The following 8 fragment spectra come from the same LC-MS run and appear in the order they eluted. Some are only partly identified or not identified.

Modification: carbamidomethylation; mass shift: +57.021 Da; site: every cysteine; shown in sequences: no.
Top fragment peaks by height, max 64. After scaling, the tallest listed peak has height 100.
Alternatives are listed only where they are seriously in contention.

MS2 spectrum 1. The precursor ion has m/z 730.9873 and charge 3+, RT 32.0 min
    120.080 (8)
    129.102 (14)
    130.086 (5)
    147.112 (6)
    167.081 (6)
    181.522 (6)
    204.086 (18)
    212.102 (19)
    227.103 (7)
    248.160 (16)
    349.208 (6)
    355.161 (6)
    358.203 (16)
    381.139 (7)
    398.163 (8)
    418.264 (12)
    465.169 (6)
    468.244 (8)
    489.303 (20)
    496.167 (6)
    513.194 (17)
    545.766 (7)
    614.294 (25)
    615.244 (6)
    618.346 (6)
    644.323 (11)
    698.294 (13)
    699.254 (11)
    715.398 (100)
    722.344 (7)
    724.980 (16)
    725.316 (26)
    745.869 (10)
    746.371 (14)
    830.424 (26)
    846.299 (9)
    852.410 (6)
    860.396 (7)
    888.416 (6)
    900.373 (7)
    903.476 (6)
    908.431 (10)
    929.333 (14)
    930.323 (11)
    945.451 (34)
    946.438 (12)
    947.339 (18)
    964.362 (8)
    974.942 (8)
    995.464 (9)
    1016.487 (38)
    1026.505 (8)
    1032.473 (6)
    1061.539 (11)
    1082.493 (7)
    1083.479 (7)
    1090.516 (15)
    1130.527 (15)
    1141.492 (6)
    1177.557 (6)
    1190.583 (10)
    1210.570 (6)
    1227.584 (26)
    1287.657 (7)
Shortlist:
1) QDDNKDM(+15.99)TPNADDPEAGLTK	99%
PTMs: oxidation on M7
Precursor error: +0.8 ppm
Fragment ions: {"y1-H2O": 129.102, "y1-NH3": 130.086, "y1": 147.112, "int(PN)": 212.102, "int(PE)": 227.103, "y2": 248.160, "int(PEAG)": 355.161, "y7(2+)": 358.203, "int(PNAD)": 398.163, "y4": 418.264, "int(PEAGL)": 468.244, "y5": 489.303, "int(PNADD)": 513.194, "y12(2+)": 614.294, "b11-NH3(2+)": 615.244, "y6": 618.346, "b6-NH3": 699.254, "y7": 715.398, "precursor-H2O(3+)": 724.980, "precursor-NH3(3+)": 725.316, "y8": 830.424, "b7-NH3": 846.299, "b8-CH4SO": 900.373, "y9": 945.451, "b8-NH3": 947.339, "b8": 964.362, "y10": 1016.487, "y11": 1130.527, "y12": 1227.584}

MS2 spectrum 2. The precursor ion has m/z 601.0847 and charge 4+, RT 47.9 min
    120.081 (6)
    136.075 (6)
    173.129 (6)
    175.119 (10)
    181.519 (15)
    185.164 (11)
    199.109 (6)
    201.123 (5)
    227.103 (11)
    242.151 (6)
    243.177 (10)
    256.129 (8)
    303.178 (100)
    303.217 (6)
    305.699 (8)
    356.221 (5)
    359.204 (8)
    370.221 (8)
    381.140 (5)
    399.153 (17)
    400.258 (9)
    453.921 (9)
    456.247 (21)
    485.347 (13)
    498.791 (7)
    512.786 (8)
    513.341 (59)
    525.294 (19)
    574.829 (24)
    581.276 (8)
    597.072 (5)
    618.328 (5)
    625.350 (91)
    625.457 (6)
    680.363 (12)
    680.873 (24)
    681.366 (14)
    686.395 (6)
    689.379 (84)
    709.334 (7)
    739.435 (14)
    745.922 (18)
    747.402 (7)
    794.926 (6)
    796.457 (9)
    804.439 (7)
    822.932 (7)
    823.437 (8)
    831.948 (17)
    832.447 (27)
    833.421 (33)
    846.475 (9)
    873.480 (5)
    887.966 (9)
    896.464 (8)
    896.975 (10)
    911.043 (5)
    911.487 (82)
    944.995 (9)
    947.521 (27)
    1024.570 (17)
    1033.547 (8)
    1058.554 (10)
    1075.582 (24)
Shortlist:
1) ERRTPLEVPLWPTSRPPDVR	60%
Fragment ions: {"y1": 175.119, "y6(2+)": 370.221, "y9(2+)": 512.786, "b4-H2O": 525.294, "b11-NH3(2+)": 680.873, "b11(2+)": 689.379, "y6": 739.435, "b14-H2O(2+)": 822.932, "b14-NH3(2+)": 823.437, "b14(2+)": 831.948, "b14(2+) 13C": 832.447, "y9": 1024.570}

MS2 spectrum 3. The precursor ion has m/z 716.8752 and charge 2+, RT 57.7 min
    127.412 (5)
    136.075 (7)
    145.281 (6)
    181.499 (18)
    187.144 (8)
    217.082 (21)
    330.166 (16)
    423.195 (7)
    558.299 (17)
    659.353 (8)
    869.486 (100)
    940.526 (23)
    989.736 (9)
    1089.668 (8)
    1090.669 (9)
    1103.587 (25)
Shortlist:
1) SELYAPLTPAAGSR	90%
PTMs: none
Precursor error: +0.0 ppm
Fragment ions: {"imm(Y)": 136.075, "b2": 217.082, "b3": 330.166, "y6": 558.299, "y7": 659.353, "y9": 869.486, "y10": 940.526, "y11": 1103.587}

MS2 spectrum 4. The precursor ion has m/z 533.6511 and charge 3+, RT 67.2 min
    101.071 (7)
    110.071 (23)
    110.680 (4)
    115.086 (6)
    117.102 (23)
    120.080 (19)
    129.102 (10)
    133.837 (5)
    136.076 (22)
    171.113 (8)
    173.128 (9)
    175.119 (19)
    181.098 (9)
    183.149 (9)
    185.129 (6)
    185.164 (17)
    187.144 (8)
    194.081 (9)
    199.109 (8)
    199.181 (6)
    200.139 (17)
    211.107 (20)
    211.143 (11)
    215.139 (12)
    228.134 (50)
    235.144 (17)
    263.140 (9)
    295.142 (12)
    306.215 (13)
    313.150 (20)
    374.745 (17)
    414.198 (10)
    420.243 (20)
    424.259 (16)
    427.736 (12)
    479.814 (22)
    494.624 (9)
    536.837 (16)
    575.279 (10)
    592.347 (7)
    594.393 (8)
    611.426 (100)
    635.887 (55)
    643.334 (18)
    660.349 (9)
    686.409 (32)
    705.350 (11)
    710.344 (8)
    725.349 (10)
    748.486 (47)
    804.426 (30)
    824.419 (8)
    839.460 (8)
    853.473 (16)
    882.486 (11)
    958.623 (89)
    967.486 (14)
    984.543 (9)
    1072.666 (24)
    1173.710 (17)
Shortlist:
1) VQTPTNPLHPLLIR	99%
PTMs: none
Precursor error: +0.7 ppm
Fragment ions: {"imm(Q)": 101.071, "imm(H)": 110.071, "int(TP-CO)": 171.113, "y1": 175.119, "int(TP-H2O)": 181.098, "int(PL-CO)": 183.149, "int(TP)": 199.109, "a2": 200.139, "b2-NH3": 211.107, "int(PL)": 211.143, "b2": 228.134, "int(PTN-H2O)": 295.142, "y5(2+)": 306.215, "int(PTN)": 313.150, "y6(2+)": 374.745, "int(TPTN)": 414.198, "y11(3+)": 424.259, "y8(2+)": 479.814, "y9(2+)": 536.837, "y5-NH3": 594.393, "y5": 611.426, "y11(2+)": 635.887, "int(PTNPLH)": 660.349, "y12(2+)": 686.409, "y6": 748.486, "y8": 958.623, "y9": 1072.666, "y10": 1173.710}

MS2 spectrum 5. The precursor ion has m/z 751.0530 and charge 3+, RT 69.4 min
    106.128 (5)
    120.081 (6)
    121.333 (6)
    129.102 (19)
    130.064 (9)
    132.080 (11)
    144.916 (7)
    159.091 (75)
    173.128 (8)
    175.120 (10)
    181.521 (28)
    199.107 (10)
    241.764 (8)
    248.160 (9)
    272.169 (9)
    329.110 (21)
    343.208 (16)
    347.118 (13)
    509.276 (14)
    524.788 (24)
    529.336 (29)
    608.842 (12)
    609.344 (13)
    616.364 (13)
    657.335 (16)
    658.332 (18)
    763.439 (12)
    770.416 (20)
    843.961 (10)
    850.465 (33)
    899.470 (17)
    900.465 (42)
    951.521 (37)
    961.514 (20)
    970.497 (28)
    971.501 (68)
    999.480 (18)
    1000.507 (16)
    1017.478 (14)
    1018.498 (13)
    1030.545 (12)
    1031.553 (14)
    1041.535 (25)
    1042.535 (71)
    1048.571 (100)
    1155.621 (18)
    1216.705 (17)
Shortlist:
1) VKM(+15.99)QTSPAGTWPTSFSPALTK	90%
PTMs: oxidation on M3
Precursor error: +0.8 ppm
Fragment ions: {"imm(F)": 120.081, "y1-H2O": 129.102, "imm(W)": 159.091, "y2": 248.160, "y10(2+)": 524.788, "y5": 529.336, "y6": 616.364, "y7": 763.439, "y8": 850.465, "y9": 951.521, "b10-H2O": 999.480, "y10-H2O": 1030.545, "y10-NH3": 1031.553, "y10": 1048.571}
Probable second peptide in the scan: DSGSLAAELQADAPR (2+), giving y1 175.120, y3 343.208, b4 347.118, y6 657.335, y7 770.416, y9 970.497, y10 1041.535

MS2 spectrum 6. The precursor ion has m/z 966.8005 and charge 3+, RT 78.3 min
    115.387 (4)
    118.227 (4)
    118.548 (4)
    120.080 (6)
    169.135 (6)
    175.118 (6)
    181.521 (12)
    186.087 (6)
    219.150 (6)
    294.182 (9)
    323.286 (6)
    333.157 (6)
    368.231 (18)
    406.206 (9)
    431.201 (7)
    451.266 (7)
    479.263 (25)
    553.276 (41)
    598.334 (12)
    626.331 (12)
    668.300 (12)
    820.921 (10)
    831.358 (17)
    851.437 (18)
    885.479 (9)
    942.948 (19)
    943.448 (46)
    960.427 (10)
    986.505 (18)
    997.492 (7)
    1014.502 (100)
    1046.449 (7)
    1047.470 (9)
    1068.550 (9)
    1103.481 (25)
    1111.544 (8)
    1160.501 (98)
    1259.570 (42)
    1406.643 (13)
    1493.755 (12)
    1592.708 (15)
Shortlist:
1) AAQTALTHGYPPVGQFVGGSQYDFSGSR	90%
PTMs: none
Precursor error: +2.2 ppm
Fragment ions: {"imm(F)": 120.080, "y1": 175.118, "int(GQ)": 186.087, "int(PPV)": 294.182, "int(GQF)": 333.157, "y4": 406.206, "int(PPVGQ)": 479.263, "y5": 553.276, "int(PPVGQF)": 626.331, "y6": 668.300, "y7": 831.358, "b9": 851.437, "y18(2+)": 942.948, "a10": 986.505, "b10-NH3": 997.492, "b10": 1014.502, "y9": 1046.449, "y10": 1103.481, "b11": 1111.544, "y11": 1160.501, "y12": 1259.570, "y13": 1406.643}

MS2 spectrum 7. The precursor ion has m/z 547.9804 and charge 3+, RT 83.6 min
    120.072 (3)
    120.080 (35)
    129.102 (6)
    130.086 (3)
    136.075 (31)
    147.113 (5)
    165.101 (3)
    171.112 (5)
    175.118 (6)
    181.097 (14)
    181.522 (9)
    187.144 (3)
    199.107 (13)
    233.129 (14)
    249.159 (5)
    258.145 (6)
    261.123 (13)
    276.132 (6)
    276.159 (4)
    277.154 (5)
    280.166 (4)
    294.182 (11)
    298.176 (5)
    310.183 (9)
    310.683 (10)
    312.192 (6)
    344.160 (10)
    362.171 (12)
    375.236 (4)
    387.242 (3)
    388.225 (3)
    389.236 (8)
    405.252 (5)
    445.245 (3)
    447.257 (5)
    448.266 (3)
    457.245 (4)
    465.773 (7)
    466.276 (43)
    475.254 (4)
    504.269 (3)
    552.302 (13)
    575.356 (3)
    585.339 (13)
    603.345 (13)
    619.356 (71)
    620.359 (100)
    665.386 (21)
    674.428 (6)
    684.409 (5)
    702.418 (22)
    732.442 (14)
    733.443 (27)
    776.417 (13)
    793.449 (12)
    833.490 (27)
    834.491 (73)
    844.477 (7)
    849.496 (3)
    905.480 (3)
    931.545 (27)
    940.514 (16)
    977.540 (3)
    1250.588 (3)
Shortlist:
1) KIYPTVFQLYLEK	99%
PTMs: none
Precursor error: +1.0 ppm
Fragment ions: {"imm(F)": 120.080, "y1-H2O": 129.102, "y1-NH3": 130.086, "imm(Y)": 136.075, "y1": 147.113, "y2-H2O": 258.145, "y2": 276.159, "int(PTV-H2O)": 280.166, "int(PTV)": 298.176, "b3-H2O": 387.242, "b3-NH3": 388.225, "y3": 389.236, "b3": 405.252, "int(PTVF)": 445.245, "y4": 552.302, "a5": 575.356, "b5-H2O": 585.339, "b5": 603.345, "y10(2+)": 619.356, "y5": 665.386, "a6": 674.428, "b6-H2O": 684.409, "b6": 702.418, "y6-NH3": 776.417, "y6": 793.449, "b7": 849.496, "y7": 940.514, "b8": 977.540}
Probable second peptide in the scan: YPTLPFSLR (2+), giving y1 175.118, b2 261.123, b3 362.171, y3 375.236, b4 475.254, y6 732.442, y7 833.490

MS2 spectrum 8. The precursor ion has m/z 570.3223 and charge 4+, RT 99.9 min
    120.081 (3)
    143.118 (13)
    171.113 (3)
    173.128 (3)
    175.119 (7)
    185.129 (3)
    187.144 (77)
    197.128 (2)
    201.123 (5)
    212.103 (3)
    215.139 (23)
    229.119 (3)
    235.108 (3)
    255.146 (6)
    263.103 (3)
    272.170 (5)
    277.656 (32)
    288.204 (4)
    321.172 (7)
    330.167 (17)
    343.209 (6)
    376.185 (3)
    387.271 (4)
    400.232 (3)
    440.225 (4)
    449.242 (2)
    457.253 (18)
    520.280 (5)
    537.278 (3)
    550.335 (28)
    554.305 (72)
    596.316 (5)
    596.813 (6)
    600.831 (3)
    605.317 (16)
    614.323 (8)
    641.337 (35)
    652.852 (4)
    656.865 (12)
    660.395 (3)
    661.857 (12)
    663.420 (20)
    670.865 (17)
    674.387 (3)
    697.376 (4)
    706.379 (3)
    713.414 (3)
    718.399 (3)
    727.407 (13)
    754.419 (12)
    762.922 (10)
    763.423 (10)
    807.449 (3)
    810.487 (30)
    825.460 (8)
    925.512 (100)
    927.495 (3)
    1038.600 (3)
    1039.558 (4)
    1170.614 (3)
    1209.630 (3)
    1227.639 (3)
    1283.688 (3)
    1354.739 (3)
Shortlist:
1) GIDKLFHLDSTLLALSPNAPR	99%
PTMs: none
Precursor error: +5.3 ppm
Fragment ions: {"imm(F)": 120.081, "a2": 143.118, "b2": 171.113, "int(LS-CO)": 173.128, "y1": 175.119, "int(LA)": 185.129, "int(TL-CO)": 187.144, "int(TL-H2O)": 197.128, "int(LS)": 201.123, "int(PN)": 212.103, "int(TL)": 215.139, "int(ID)": 229.119, "y2-NH3": 255.146, "y2": 272.170, "y5(2+)": 277.656, "y6(2+)": 321.172, "y3": 343.209, "y4-NH3": 440.225, "y4": 457.253, "b9(2+)": 520.280, "y5-NH3": 537.278, "y5": 554.305, "b11-H2O(2+)": 605.317, "b11(2+)": 614.323, "y6": 641.337, "b12-H2O(2+)": 661.857, "b12(2+)": 670.865, "b6": 674.387, "b13-H2O(2+)": 718.399, "b13(2+)": 727.407, "y7": 754.419, "b14(2+)": 762.922, "b14(2+) 13C": 763.423, "y8-H2O": 807.449, "y8": 825.460, "b9": 1039.558, "b11-H2O": 1209.630, "b11": 1227.639, "y13": 1354.739}

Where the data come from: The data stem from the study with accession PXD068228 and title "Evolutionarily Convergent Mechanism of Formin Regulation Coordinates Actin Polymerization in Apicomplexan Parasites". Sample: Toxoplasma gondii ME49. Conditions of this sample: strain: ME49; extract: in-gel tryptic digest. Digestion enzyme: trypsin. Instrument for these spectra: Orbitrap Eclipse.